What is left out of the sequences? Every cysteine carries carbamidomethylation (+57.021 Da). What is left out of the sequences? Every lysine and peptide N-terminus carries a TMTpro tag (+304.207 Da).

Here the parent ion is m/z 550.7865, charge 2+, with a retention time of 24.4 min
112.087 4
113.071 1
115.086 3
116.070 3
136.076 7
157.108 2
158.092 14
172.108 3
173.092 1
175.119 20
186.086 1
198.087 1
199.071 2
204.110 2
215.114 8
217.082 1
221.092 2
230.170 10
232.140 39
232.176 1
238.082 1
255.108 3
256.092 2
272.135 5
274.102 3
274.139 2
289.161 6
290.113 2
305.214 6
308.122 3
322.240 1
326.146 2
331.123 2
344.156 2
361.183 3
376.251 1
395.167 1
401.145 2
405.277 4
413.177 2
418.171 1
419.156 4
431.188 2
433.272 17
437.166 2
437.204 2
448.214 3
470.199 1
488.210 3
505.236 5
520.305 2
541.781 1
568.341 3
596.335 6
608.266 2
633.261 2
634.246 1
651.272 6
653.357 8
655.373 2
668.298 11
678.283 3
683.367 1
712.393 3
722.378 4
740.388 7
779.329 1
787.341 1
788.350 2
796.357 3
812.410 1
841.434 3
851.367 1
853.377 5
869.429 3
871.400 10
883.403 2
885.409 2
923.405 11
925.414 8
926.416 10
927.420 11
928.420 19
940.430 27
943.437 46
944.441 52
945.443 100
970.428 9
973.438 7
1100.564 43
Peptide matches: {"QYGSEGR": "99%"}
Elemental formula: C40[13C]7H74N12[15N]2O16; Theoretical neutral mass: 1099.5583 Da; Precursor error: +0.2 ppm; Matched intensity: 38%; Order taken from the database: none
Fragment matches: 112.09 imm(R-NH3), 136.08 imm(Y), 157.11 y1-H2O, 158.09 y1-NH3, 175.12 y1, 215.11 y2-NH3, 232.14 y2, 256.09 GSE-H2O internal, 274.10 GSE internal, 290.11 YGS-H2O internal, 305.21 tag ion, 308.12 YGS internal, 331.12 GSEG internal, 344.16 y3-NH3, 361.18 y3, 405.28 a1, 431.19 y4-NH3, 433.27 b1, 437.17 YGSE internal, 448.21 y4, 488.21 y5-NH3, 505.24 y5, 541.78 parent-H2O++, 568.34 a2, 596.34 b2, 651.27 y6-NH3, 653.36 b3, 668.30 y6, 712.39 a4, 722.38 b4-H2O, 740.39 b4, 841.43 a5, 869.43 b5, 1100.56 parent

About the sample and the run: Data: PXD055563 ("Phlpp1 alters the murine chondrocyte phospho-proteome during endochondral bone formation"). The sample under study is from Mus musculus. The enzyme used for digestion was trypsin. MS/MS acquired on Orbitrap Fusion Lumos.